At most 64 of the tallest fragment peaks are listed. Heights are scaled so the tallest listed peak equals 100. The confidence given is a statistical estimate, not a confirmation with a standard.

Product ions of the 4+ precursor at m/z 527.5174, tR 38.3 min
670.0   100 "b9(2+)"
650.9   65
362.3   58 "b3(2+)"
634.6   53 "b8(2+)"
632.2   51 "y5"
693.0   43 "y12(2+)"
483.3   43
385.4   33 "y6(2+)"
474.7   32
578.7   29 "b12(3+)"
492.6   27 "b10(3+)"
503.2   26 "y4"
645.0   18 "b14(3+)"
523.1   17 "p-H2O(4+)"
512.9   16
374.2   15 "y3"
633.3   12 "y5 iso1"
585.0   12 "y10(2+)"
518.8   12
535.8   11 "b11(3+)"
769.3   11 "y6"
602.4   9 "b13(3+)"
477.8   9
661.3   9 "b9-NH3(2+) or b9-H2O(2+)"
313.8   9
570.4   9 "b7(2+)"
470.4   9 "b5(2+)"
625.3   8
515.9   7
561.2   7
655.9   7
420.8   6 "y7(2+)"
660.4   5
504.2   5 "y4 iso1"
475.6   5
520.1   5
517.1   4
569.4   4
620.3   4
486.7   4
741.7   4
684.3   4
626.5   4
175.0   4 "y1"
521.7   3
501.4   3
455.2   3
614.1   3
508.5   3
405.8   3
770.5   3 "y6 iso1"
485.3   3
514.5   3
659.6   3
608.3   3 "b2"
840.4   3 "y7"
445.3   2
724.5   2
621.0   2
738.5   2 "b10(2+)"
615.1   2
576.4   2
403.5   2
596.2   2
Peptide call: (tmtpro)-RFDSELSQAHEEAQR
Match probability: 0.99
Modifications: a TMTpro tag on the N-terminus | Precursor error: -0.5 ppm | Share of listed intensity explained: 66% | Cleavages seen: 11 of 14 | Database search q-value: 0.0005 | Source protein: Unconventional myosin-XVIIIa (MYO18A, Q92614) | Neutral mass: 2106.040 Da

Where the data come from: The sample was obtained from Homo sapiens. Digestion enzyme: trypsin. Instrument used: Orbitrap Fusion Lumos. Fragmentation used: CID. Fragment m/z values are accurate only to about 0.5.